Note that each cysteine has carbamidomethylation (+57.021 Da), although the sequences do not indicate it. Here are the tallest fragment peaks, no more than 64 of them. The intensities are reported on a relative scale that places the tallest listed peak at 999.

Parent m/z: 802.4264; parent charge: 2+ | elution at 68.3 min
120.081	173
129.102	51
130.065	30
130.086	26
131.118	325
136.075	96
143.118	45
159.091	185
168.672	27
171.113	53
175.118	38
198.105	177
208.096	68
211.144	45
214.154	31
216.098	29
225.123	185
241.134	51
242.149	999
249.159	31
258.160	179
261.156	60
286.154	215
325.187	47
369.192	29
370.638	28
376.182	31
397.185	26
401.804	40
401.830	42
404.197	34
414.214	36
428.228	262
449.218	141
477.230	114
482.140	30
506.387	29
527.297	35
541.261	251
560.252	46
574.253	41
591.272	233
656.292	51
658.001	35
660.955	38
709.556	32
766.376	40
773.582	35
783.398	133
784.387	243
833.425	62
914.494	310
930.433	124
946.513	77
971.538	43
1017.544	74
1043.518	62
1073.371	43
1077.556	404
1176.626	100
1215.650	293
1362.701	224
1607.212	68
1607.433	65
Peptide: LQWVYIPLNTDNK (confidence 99%)
Modified residues: none; Calculated mass: 1602.8406 Da; Precursor mass error: -1.5 ppm; Bond coverage: 8 of 12; Stretches of unproven order: L1-Q2, I6-L8, N12-K13
Ion assignments: 242.149 (b2); 1077.556 (y9); 914.494 (y8); 428.228 (b3); 541.261 (int. PLNTD); 784.387 (y7-NH3); 591.272 (y5); 1362.701 (y11); 286.154 (int. WV); 225.123 (b2-NH3); 159.091 (imm. W); 258.160 (int. WV-CO); 449.218 (int. WVY); 783.398 (y7-H2O); 477.230 (y4); 1176.626 (y10); 136.075 (imm. Y); 261.156 (y2); 129.102 (y1-H2O); 325.187 (int. PLN); 211.144 (int. IP); 414.214 (int. QWV); 527.297 (b4); 376.182 (y3); 214.154 (a2); 216.098 (int. NT); 130.086 (y1-NH3)

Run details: Taxon: Schistosoma mansoni. Recorded for this sample: material: esophageal fragment of adult worm; time: adult, 45 days after mouse infection. Digest: trypsin. For these measurements the instrument was Q Exactive HF.